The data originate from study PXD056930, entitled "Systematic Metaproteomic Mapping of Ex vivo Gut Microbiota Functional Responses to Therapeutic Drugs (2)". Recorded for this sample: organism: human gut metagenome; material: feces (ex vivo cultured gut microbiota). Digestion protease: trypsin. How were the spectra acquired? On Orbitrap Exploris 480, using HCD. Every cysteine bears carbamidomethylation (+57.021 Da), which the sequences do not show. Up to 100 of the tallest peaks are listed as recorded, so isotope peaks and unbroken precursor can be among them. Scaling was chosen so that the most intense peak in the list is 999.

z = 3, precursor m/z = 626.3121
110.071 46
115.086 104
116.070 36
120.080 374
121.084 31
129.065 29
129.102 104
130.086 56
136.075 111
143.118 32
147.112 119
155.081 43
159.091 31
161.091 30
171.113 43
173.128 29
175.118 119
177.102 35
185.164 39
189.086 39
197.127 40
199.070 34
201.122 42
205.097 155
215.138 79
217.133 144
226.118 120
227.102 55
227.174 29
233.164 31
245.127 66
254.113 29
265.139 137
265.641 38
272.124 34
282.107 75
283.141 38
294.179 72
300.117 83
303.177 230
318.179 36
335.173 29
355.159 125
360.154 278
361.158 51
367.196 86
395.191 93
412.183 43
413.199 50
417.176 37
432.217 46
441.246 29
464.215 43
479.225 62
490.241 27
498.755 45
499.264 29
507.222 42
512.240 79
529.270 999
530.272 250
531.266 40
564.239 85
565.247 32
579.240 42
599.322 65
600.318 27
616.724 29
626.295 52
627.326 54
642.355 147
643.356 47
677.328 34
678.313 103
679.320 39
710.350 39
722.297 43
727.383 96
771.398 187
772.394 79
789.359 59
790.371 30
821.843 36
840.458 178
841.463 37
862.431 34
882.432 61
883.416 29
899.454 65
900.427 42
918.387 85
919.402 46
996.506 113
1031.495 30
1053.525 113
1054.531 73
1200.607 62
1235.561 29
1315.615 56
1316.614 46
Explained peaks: 175.118 y1 +R, 303.177 y2 +Q, 432.217 y3 +E, 529.270 y4 +P, 265.139 y4 2+, 642.355 y5 +I, 771.398 y6 +E, 899.454 y7 +Q, 996.506 y8 +P, 498.755 y8 2+, 1053.525 y9 +G, 1200.607 y10 +F, 1315.615 y11 +D, 205.097 b2 +FG, 318.179 b3 +I, 677.328 b6 +PFD, 1235.561 b11, 512.240 y4-NH3, 882.432 y7-NH3, 490.241 y8-NH3 2+, 177.102 a2, 143.118 internal-GI-CO, 155.081 internal-GP, 171.113 internal-GI, 217.133 internal-PF-CO, 226.118 internal-PQ, 227.102 internal-PE, 245.127 internal-PF, 283.141 internal-GPQ, 355.159 internal-PQE, 360.154 internal-PFD, 412.183 internal-GPQE, 417.176 internal-DFGP, 507.222 internal-PFDF, 564.239 internal-PFDFG, 120.080 immonium F, 121.084 immonium F iso1, 265.641 y4 2+ iso1, 361.158 internal-PFD iso1, 530.272 y4 iso1, 565.247 internal-PFDFG iso1, 643.356 y5 iso1, 772.394 y6 iso1, 1054.531 y9 iso1, 1316.614 y11 iso1
Candidate: FGIPFDFGPQEIPEQR, 0.99
Mods: none; Theoretical neutral mass: 1875.9155 Da; Bond coverage: 13 of 15; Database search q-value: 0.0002; Order not fixed by the main ion series: F1-G2, P4-F5